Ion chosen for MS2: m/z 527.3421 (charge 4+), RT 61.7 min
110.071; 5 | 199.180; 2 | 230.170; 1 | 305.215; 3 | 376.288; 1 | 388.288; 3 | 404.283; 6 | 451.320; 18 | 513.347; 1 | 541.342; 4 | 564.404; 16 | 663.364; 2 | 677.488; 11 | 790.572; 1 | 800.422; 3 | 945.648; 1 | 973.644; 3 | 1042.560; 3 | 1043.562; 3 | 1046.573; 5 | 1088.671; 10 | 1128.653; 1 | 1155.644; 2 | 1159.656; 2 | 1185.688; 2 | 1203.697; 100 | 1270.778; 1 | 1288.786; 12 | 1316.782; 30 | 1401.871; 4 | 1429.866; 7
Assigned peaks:
y1 451.32
y2 564.40
y3 677.49
y4 790.57
b1 404.28
b2 541.34
b3 973.64
b4 1088.67
b5 1203.70
b6 1316.78
b7 1429.87
b5-H2O 1185.69
a1 376.29
a2 513.35
a3 945.65
a6 1288.79
a7 1401.87
int K(+304.21)DD 663.36
int HK(+304.21)DD 800.42
imm. H 110.07
intact tag 305.22
ID: (+304.21)-VHK(+304.21)DDLILLK(+304.21)
Confidence in the match: 99%
Also possible: none in contention
Formula: C79[13C]21H171N17[15N]6O24 | Monoisotopic mass: 2105.3394 Da | Error: -0.0 ppm | Protein match: Syntaxin-17 (Stx17, Q9Z158) | Location: 79-88 | Protein's organism: Rattus norvegicus | Observed mass: 2105.339 Da

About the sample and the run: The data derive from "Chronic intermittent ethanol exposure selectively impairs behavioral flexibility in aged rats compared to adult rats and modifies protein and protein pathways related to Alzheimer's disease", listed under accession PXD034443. Derived from Rattus norvegicus. Recorded for this sample: material: hippocampus; time: aged (70 weeks old at start); tmt mix: ethanol gavage and water gavage rats; fraction: 13. The digest was prepared with trypsin. Run on Q Exactive HF.